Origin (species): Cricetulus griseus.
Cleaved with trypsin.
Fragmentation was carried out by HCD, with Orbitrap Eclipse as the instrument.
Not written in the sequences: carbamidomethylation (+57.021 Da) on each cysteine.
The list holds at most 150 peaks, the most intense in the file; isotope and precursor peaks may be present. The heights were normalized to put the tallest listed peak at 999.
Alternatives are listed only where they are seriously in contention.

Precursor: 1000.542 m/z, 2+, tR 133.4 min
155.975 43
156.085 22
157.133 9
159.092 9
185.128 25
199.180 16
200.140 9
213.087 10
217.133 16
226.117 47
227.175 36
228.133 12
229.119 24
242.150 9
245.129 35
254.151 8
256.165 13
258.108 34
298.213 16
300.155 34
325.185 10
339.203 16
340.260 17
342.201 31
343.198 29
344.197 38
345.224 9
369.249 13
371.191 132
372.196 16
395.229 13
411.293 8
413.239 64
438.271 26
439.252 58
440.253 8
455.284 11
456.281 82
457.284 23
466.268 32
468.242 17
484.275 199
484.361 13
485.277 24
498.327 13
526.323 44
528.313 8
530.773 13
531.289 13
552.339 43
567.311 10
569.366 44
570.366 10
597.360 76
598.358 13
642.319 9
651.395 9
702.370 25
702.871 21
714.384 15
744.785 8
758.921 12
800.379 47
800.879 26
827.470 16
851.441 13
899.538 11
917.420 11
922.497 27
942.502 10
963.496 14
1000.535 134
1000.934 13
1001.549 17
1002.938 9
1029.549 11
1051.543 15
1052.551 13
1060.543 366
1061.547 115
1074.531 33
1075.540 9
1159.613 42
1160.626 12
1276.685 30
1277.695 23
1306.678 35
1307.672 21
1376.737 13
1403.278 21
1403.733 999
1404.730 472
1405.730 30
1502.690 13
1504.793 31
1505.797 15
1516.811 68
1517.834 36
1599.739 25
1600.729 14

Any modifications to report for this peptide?
No modification to report.

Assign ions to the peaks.
y3+ = 345.224, y5+ = 531.289, y9+ = 963.496, y10+ = 1060.543, y10++ = 530.773, y11+ = 1159.613, y12+ = 1306.678, y13+ = 1403.733, y13++ = 702.370, y14+ = 1516.811, b2+ = 185.128, b3+ = 256.165, b4+ = 371.191, b5+ = 484.275, b6+ = 597.360, b5-H2O+ = 466.268, a2+ = 157.133, a4+ = 343.198, a5+ = 456.281, a6+ = 569.366, internal LL-CO = 199.180, internal PF-CO = 217.133, internal LL = 227.175, internal DL = 229.119, internal PF = 245.129, internal AAD = 258.108, internal ADL = 300.155, internal DLL = 342.201, internal PFV = 344.197, internal ADLL = 413.239, internal DLLP = 439.252, internal LPFV = 457.284, b4+ isotope = 372.196, internal DLLP isotope = 440.253, b5+ isotope = 485.277, a6+ isotope = 570.366, b6+ isotope = 598.358, y13++ isotope = 702.871, y10+ isotope = 1061.547, y11+ isotope = 1160.626, y12+ isotope = 1307.672, y13+ isotope = 1404.730, y13+ 2nd isotope = 1405.730

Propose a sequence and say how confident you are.
LAADLLPFVPSMTLGEVAR (prob. 99%)